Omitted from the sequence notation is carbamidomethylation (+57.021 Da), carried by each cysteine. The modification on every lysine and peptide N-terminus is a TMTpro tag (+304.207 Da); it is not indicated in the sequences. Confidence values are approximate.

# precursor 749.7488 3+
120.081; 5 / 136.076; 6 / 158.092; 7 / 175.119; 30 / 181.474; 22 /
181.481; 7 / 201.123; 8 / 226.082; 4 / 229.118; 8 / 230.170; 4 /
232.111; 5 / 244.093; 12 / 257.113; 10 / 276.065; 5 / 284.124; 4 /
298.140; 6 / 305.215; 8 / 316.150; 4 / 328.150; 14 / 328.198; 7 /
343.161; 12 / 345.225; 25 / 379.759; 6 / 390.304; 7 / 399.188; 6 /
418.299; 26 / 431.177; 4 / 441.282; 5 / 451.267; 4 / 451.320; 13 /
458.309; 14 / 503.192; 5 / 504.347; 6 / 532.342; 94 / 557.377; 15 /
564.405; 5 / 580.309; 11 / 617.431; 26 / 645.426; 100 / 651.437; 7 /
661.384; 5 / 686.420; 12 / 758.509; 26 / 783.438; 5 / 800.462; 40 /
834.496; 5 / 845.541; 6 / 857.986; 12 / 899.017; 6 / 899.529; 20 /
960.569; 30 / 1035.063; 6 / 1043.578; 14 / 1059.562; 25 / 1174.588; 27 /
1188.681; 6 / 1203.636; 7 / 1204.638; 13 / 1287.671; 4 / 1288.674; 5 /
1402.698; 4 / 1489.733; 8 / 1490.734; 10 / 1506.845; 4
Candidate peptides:
#1 LNIISN(deam)LDCVNEVIGIR: 99%
PTMs: deamidation on N6
Formula: C91[13C]7H168N24[15N]2O31S
Calculated mass: 2246.2265 Da
Precursor mass error: -0.9 ppm
Matched intensity: 77%
Bond coverage: 15 of 16
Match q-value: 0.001
Neutral mass: 2246.225 Da
Order not shown by the fragments: G15-I16
Annotated peaks:
mz,ion
175.119,y1
345.225,y3
458.309,y4
557.377,y5
686.420,y6
800.462,y7
899.529,y8
1059.562,y9
1174.588,y10
1287.671,y11
1402.698,y12
1489.733,y13
418.299,b1
532.342,b2
645.426,b3
758.509,b4
845.541,b5
960.569,b6
1188.681,b8
158.092,y1-NH3
328.198,y3-NH3
441.282,y4-NH3
783.438,y7-NH3
390.304,a1
504.347,a2
617.431,a3
201.123,internal-IS
226.082,internal-NE-H2O
229.118,internal-N(deam)L
244.093,internal-NE
276.065,internal-DC
298.140,internal-ISN(deam)-H2O
316.150,internal-ISN(deam)
343.161,internal-VNE
431.177,internal-SN(deam)LD
503.192,internal-CVNE
305.215,cleaved tag
1288.674,y11 M+1
1490.734,y13 M+1

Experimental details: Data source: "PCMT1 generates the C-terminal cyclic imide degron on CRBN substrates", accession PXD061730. Organisms in this study: Homo sapiens and Mus musculus. Sample details: run type: fraction series; material: hippocampus; tmt channels: wild type and Crbn knockout mice (4 each); fraction: 4. Protease for the digest: trypsin. Which instrument and fragmentation? Orbitrap Eclipse and HCD.